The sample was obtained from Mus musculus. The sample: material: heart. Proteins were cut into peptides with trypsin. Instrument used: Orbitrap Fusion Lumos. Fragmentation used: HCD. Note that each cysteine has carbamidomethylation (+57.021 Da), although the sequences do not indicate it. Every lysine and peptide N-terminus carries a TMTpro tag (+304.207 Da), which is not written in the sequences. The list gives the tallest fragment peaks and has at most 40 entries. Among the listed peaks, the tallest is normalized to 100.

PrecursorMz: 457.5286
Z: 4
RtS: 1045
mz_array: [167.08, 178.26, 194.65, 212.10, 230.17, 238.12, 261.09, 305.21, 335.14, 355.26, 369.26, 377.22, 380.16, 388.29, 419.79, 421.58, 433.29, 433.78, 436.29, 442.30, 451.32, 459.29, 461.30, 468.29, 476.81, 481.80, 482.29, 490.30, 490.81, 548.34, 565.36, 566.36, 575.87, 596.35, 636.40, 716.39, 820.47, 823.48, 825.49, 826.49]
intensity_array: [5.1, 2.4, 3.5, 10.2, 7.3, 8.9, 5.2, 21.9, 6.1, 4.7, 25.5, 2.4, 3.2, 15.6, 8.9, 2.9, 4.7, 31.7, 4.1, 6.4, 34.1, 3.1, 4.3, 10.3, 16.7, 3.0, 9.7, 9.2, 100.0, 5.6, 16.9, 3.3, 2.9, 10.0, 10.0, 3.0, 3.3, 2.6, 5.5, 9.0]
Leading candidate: KENPNANK, probability 99%
PTMs: only the fixed ones; Elemental formula: C61[13C]21H138N16[15N]6O23; Calculated monoisotopic mass: 1826.0832 Da; Share of listed intensity explained: 63%; Backbone bonds with an ion: 6 of 7; Protein match: Myosin-6 (Myh6, Q02566); Residues: 207-214; Measured neutral mass: 1826.085 Da
Fragment assignments: 212.10 (internal-NP) | 305.21 (cleaved tag) | 369.26 (b1 2+) | 433.78 (b2 2+) | 451.32 (y1) | 481.80 (b3-H2O 2+) | 482.29 (b3-NH3 2+) | 490.81 (b3 2+) | 548.34 (y2-NH3) | 565.36 (y2) | 596.35 (b5 2+) | 636.40 (y3)